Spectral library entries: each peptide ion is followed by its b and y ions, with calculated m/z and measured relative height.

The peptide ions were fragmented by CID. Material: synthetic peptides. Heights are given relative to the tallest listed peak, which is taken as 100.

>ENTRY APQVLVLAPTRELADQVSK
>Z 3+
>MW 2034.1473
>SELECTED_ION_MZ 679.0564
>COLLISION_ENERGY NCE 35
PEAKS
[297.156,4] <b3>; [324.172,1] <y6(2+)>;
[396.224,12] <b4>; [461.272,9] <y4>;
[509.308,15] <b5>; [573.809,1] <y10(2+)>;
[576.299,1] <y5>; [608.377,16] <b6>;
[622.336,45] <y11(2+)>; [638.375,1] <b12(2+)>;
[647.336,3] <y6>; [657.854,71] <y12(2+)>;
[694.917,1] <b13(2+)>; [714.396,36] <y13(2+)>;
[721.461,16] <b7>; [763.930,42] <y14(2+)>;
[787.949,4] <b15(2+)>; [792.498,9] <b8>;
[820.473,100] <y15(2+)>; [851.978,1] <b16(2+)>;
[870.007,59] <y16(2+)>; [889.463,1] <y8>;
[934.036,44] <y17(2+)>; [982.562,1] <y18(2+)>
$$$$

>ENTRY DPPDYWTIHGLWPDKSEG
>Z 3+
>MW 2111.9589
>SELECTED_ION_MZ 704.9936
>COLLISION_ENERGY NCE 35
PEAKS
[213.087,2] <b2>; [310.140,2] <b3>;
[316.648,1] <y6(2+)>; [409.688,1] <y7(2+)>;
[425.167,1] <b4>; [563.270,4] <y10(2+)>;
[588.230,3] <b5>; [591.764,3] <b10(2+)>;
[619.812,3] <y11(2+)>; [632.289,17] <y6>;
[648.306,8] <b11(2+)>; [670.336,7] <y12(2+)>;
[741.346,12] <b12(2+)>; [763.375,6] <y13(2+)>;
[774.309,2] <b6>; [818.368,6] <y7>;
[844.907,8] <y14(2+)>; [847.386,1] <b14(2+)>;
[902.420,9] <y15(2+)>; [911.433,2] <b15(2+)>;
[950.947,100] <y16(2+)>; [954.949,2] <b16(2+)>;
[988.473,2] <y9>; [1019.471,1] <b17(2+)>;
[1125.532,1] <y10>; [1182.521,1] <b10>;
[1238.616,2] <y11>; [1295.605,2] <b11>
$$$$

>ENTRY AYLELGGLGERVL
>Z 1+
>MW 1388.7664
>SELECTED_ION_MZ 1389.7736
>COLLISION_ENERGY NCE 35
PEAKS
[387.271,2] <y3>; [516.314,1] <y4>;
[573.336,5] <y5>; [686.420,7] <y6>;
[704.361,6] <b7>; [743.441,7] <y7>;
[800.462,15] <y8>; [817.445,5] <b8>;
[874.467,2] <b9>; [913.547,100] <y9>;
[1003.509,3] <b10>; [1042.589,6] <y10>;
[1155.673,8] <y11>; [1159.611,72] <b11>;
[1258.679,26] <b12>; [1318.737,3] <y12>
$$$$